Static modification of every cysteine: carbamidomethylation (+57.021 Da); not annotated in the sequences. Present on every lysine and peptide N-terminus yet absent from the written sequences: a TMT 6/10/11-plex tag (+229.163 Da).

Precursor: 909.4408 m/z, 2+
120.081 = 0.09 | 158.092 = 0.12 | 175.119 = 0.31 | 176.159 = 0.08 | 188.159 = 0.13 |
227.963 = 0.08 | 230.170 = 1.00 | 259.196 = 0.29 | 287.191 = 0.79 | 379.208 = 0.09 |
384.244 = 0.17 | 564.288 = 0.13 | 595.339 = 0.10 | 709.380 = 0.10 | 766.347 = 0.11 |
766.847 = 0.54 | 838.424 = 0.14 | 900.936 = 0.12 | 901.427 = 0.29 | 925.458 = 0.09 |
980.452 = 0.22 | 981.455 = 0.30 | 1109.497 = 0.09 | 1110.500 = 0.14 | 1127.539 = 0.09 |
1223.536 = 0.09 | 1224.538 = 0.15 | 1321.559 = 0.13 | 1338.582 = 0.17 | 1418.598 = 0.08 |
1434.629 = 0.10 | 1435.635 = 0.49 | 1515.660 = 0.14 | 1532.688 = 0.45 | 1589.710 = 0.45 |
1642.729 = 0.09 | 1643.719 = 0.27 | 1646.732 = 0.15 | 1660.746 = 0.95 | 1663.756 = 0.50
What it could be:
1. GPPNNESSNQGQGFR - 99%
Molecular formula: C72[13C]4H117N24[15N]O27
Calculated mass: 1816.8655 Da
Error: +0.8 ppm
Cleavages seen: 9 of 14
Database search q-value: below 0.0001
Precursor neutral mass: 1816.867 Da
Order taken from the database: P3-N4, S8-Q10, G11-Q12, G13-F14
Marked peaks: 175.119 -> y1, 379.208 -> y3, 564.288 -> y5, 980.452 -> y9, 1109.497 -> y10, 1223.536 -> y11, 1434.629 -> y13, 766.347 -> y14++, 287.191 -> b1, 384.244 -> b2, 595.339 -> b4, 709.380 -> b5, 838.424 -> b6, 925.458 -> b7, 158.092 -> y1-NH3, 259.196 -> a1, 120.081 -> F immonium, 230.170 -> intact tag

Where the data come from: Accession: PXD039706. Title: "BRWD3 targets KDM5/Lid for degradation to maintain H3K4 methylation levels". Sample source (organism): Drosophila melanogaster. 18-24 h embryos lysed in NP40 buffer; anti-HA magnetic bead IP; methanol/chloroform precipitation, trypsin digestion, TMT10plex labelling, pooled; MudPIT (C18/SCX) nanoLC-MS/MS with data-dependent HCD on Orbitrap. Recorded for this sample: material: embryos; time: 18-24 h after egg laying; extract: anti-HA immunoprecipitation; mixed conditions: BRWD3-HA IP and Oregon-R control IP, 3 replicates each. The protein sample was treated with trypsin for digestion. Tandem mass spectra were obtained on Orbitrap Fusion by means of HCD fragmentation.